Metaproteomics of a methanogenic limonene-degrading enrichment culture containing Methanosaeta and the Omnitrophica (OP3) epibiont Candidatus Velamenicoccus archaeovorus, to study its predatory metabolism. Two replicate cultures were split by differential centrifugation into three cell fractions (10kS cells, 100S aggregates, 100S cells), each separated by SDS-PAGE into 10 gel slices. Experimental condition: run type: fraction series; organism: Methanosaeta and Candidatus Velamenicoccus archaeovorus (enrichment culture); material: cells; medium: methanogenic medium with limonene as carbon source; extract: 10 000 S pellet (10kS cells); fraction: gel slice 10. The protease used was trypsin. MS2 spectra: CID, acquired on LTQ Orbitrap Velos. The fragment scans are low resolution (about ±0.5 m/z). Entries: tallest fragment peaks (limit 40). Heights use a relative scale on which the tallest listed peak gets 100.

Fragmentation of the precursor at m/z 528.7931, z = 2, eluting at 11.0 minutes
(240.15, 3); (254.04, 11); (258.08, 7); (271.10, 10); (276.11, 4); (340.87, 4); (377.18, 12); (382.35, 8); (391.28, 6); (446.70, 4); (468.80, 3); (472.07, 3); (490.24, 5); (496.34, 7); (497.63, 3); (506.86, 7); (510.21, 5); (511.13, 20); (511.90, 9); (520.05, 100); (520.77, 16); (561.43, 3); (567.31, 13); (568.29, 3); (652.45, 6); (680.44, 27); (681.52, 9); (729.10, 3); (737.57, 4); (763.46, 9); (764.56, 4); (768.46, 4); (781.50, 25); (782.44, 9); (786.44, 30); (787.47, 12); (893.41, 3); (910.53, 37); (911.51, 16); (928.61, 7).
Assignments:
276.11	y2
377.18	y3
490.24	y4
561.43	y5
786.44	y8
271.10	b2
496.34	b5
567.31	b6
680.44	b7
781.50	b8
910.53	b9
258.08	y2-H2O
768.46	y8-H2O
254.04	b2-NH3
763.46	b8-H2O
893.41	b9-NH3
652.45	a7
520.05	prec-H2O^2
520.77	prec-NH3^2
568.29	b6 13C
681.52	b7 13C
782.44	b8 13C
787.47	y8 13C
911.51	b9 13C
Peptide call: NRPGAALTEK (99%)
Modifications: none
Elemental formula: C44H77N15O15
Explained intensity: 80%
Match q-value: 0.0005
Observed mass: 1055.572 Da